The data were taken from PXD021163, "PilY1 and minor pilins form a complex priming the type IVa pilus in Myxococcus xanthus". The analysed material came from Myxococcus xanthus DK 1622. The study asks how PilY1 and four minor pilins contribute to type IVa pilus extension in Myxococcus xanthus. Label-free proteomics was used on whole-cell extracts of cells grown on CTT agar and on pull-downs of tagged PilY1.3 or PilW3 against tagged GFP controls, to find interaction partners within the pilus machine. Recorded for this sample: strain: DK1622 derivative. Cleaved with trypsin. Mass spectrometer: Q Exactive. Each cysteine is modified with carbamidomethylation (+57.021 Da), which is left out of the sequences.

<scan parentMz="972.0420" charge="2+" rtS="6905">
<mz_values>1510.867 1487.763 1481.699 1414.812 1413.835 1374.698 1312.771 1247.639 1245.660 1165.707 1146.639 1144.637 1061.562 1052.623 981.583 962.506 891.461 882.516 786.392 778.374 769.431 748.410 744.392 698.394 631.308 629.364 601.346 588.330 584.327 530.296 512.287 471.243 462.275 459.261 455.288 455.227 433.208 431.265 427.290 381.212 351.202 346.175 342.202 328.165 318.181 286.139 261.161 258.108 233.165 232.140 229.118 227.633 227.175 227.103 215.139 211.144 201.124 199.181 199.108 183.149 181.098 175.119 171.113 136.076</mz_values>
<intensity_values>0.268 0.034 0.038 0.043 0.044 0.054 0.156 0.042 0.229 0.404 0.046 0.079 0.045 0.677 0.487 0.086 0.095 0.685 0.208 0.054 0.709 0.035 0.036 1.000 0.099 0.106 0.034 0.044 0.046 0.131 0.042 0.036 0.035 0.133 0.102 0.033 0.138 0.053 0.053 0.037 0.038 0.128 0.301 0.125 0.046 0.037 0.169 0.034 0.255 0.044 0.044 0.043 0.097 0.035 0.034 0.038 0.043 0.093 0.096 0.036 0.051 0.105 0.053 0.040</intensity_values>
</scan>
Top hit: FLGDPTFLAVLAPGALQGR - firm
PTMs: none | Formula: C91H143N23O24 | Theoretical neutral mass: 1942.0676 Da | Bond coverage: 14 of 18 | Protein: Flagellar motor switch protein FliM (MXAN_2445, Q1D9K8) | Residues: 114-132
Ion assignments: [(171.113, "internal LG"), (175.119, "y(1)"), (181.098, "internal PT-H2O"), (199.108, "internal PT"), (232.140, "y(2)"), (233.165, "a(2)"), (261.161, "b(2)"), (286.139, "internal LGD"), (318.181, "b(3)"), (328.165, "internal PTF-H2O"), (346.175, "internal PTF"), (431.265, "internal FLAV"), (433.208, "b(4)"), (459.261, "internal PTFL"), (530.296, "internal PTFLA"), (601.346, "y(6)"), (629.364, "internal PTFLAV"), (631.308, "b(6)"), (698.394, "y(7)"), (769.431, "y(8)"), (778.374, "b(7)"), (882.516, "y(9)"), (891.461, "b(8)"), (962.506, "b(9)"), (981.583, "y(10)"), (1052.623, "y(11)"), (1061.562, "b(10)"), (1165.707, "y(12)"), (1312.771, "y(13)"), (1413.835, "y(14)"), (1510.867, "y(15)")]